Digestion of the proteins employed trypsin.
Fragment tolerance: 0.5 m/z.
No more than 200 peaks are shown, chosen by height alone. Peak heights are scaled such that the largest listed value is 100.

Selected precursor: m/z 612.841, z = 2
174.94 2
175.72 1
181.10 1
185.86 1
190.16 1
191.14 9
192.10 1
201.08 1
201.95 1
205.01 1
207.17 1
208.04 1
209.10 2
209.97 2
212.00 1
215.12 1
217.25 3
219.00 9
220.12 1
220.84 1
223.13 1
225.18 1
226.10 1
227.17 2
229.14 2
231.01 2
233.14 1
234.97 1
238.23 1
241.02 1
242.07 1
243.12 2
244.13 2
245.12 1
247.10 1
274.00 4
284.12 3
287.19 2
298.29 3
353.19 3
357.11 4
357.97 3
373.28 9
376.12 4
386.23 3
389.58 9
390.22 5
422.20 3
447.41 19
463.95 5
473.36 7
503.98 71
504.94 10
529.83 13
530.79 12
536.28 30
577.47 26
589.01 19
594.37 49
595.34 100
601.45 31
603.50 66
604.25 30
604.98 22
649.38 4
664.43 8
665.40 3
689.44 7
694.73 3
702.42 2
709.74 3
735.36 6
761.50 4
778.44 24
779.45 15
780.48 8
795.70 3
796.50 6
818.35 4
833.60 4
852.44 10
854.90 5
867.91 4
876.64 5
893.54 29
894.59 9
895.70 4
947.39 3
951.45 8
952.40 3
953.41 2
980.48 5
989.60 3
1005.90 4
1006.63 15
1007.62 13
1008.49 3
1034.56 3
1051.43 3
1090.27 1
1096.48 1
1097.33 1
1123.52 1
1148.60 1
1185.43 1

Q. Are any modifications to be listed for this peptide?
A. Nope.

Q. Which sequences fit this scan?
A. AFLDNKYVVR
ID confidence: very strong

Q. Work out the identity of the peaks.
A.
y8^2+: 503.98
prec-H2O^2+: 603.50
y4: 536.28
y7: 893.54
y9^2+: 577.47
y6: 778.44
y7^2+ or b4: 447.41
y8: 1006.63
y6 isotope: 779.45
b7: 852.44
y3: 373.28
b2: 219.00
y7 isotope: 894.59
a2: 191.14
y5: 664.43
b8: 951.45
b6: 689.44
y6-NH3: 761.50
y5 isotope: 665.40
b8 isotope: 952.40
y8-NH3: 989.60

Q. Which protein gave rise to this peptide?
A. TAF5-like RNA polymerase II p300/CBP-associated factor-associated factor 65 kDa subunit 5L (TAF5L, O75529), residues 157 to 166.

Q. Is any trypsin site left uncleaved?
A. Yes, 1; the enzyme did not cut after K6.

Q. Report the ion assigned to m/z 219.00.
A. m/z 219.00 is assigned as b2, that is, the first 2 residues (AF), charge 1+.